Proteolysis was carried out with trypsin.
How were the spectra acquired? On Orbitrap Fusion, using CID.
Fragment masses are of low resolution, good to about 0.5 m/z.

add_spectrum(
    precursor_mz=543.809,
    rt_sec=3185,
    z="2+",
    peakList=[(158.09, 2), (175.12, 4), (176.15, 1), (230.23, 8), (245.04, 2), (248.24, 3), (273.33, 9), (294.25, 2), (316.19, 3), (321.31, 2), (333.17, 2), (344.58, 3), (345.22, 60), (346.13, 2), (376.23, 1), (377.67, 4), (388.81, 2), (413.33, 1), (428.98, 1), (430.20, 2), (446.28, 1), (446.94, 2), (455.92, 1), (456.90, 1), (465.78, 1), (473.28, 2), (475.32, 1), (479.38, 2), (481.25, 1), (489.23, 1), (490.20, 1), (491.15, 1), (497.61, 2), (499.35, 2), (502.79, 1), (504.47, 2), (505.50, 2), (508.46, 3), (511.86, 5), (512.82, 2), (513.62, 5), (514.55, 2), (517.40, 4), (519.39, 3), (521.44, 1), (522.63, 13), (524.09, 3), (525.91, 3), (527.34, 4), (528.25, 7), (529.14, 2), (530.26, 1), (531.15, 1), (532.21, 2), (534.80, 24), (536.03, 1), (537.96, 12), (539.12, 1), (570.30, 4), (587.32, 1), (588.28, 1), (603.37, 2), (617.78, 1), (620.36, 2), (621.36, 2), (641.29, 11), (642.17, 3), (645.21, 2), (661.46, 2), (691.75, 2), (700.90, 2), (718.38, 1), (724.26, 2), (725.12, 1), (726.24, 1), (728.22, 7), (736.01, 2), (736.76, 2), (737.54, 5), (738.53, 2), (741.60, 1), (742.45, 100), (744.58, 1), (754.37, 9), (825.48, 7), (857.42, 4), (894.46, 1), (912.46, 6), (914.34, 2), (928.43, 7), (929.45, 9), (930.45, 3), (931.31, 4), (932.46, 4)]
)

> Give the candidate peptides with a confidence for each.
(+229.16)-DPGAAIASR
Probability correct: 99%
Close rivals: none

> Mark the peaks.
y1 at 175.12, y3 at 333.17, y5 at 517.40, y8 at 742.45, b1 at 345.22, b5 at 641.29, b6 at 754.37, b7 at 825.48, b8 at 912.46, y2-NH3 at 245.04, y3-NH3 at 316.19, precursor-H2O++ at 534.80, b5 isotope at 642.17

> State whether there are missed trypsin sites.
No missed sites.

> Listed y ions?
y1, y3, y5 and y8.